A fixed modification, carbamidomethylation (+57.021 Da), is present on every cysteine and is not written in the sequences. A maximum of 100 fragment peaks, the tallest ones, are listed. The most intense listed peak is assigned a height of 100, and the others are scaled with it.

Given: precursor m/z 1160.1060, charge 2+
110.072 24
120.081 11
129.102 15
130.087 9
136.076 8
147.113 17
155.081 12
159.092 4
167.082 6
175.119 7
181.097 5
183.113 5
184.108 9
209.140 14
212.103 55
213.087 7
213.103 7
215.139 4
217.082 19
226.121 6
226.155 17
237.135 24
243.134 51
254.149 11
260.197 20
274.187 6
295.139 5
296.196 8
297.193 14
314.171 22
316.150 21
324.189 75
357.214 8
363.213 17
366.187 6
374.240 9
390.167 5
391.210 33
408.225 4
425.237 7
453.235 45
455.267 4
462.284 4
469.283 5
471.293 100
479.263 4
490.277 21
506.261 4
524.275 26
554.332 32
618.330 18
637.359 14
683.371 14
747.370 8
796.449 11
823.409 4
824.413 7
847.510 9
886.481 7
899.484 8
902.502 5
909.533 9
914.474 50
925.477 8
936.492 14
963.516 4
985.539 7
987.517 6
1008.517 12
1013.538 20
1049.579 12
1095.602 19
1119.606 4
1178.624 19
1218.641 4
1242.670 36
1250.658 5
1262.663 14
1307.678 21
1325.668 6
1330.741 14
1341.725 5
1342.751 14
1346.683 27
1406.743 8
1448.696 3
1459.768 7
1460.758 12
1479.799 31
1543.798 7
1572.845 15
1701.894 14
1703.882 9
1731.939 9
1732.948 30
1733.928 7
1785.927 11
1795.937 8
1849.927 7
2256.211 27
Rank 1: [-17.0265]-QVLEAPGVHVFGELLEM[+15.9949]PNIK - 0.99
Mods: cyclisation to pyroglutamate on the N-terminus and oxidation on M17 | Elemental formula: C106H167N25O31S | Theoretical neutral mass: 2318.1981 Da | Error: -0.3 ppm | Explained intensity: 52% | Bond coverage: 13 of 20 | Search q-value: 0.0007 | Observed mass: 2318.197 Da | Order not fixed by the main ion series: Q1-L3, P6-H9, F11-E13
Fragment assignments: 471.29 y4; 324.19 b3; 914.47 b9; 453.24 b4; 1242.67 y11-CH4SO; 391.21 int. PGVH; 554.33 y5-CH4SO; 1346.68 b13; 524.28 b5; 110.07 immonium H; 314.17 int. LEA; 490.28 int. PGVHV; 260.20 y2; 1013.54 b10; 1095.60 y10-CH4SO; 618.33 y5; 147.11 y1; 1572.85 b15; 129.10 y1-H2O; 1701.89 b16; 683.37 y6-CH4SO; 254.15 int. PGV; 120.08 immonium F; 374.24 y3; 130.09 y1-NH3; 1731.94 y16-CH4SO; 357.21 y3-NH3; 747.37 y6; 1795.94 y16; 925.48 y17-NH3²⁺; 296.20 a3; 886.48 a9; 1459.77 b14; 425.24 a4; 226.12 int. APG; 390.17 int. LEM[+15.9949]; 183.11 a2; 506.26 b5-H2O

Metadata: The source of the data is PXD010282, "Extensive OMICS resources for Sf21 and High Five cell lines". The study's record names Spodoptera frugiperda and Trichoplusia ni. Conditions of this sample: strain: Sf21; material: cells; extract: tryptic peptides, high pH reversed-phase prefractionated; method: MaxQuant Andromeda peak list, HCD FTMS. Digestion enzyme: trypsin. Processing: isotope clusters collapsed and converted to charge 1; other peaks left as measured.